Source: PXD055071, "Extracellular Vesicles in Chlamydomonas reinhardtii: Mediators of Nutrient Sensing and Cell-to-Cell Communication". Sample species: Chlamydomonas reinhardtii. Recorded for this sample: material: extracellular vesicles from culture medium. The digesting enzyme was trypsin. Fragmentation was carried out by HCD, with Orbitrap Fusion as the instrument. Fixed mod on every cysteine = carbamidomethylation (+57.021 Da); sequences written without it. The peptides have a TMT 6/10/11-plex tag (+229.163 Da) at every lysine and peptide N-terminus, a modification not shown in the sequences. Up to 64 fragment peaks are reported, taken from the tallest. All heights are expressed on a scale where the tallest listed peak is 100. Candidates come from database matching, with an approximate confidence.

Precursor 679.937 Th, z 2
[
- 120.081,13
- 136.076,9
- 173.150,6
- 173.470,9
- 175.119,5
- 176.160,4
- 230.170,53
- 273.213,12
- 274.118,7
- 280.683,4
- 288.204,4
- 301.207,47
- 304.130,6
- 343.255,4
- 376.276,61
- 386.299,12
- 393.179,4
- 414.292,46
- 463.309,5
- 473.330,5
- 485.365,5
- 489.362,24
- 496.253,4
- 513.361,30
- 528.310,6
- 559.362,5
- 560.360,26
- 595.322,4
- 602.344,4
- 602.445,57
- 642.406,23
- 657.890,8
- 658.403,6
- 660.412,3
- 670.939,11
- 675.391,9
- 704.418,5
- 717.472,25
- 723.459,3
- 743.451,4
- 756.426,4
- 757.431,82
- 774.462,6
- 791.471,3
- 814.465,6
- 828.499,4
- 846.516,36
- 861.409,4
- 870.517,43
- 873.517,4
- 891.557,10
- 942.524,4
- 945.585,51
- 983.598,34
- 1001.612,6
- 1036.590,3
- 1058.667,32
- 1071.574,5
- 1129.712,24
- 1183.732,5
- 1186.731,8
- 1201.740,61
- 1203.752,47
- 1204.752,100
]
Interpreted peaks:
y1 376.276
y2 489.362
y3 602.445
y4 717.472
y5 846.516
y6 945.585
y7 1058.667
b1 301.207
b2 414.292
b3 513.361
b4 642.406
b5 757.431
b6 870.517
b7 983.598
y5-H2O 828.499
a1 273.213
a2 386.299
a3 485.365
precursor-H2O²⁺ 670.939
whole tag 230.170
Rank 1: AIVEDLIK
Confidence in the match: 99%
Lower-ranked matches: none
Modified residues: only the fixed ones; Calculated monoisotopic mass: 1357.8586 Da; Intensity explained: 59%; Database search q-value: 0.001; From protein: NAD-dependent epimerase/dehydratase (EZY22, A2PZD2); Residues: 148-155; Species: Chlamydomonas reinhardtii; Precursor neutral mass: 1357.859 Da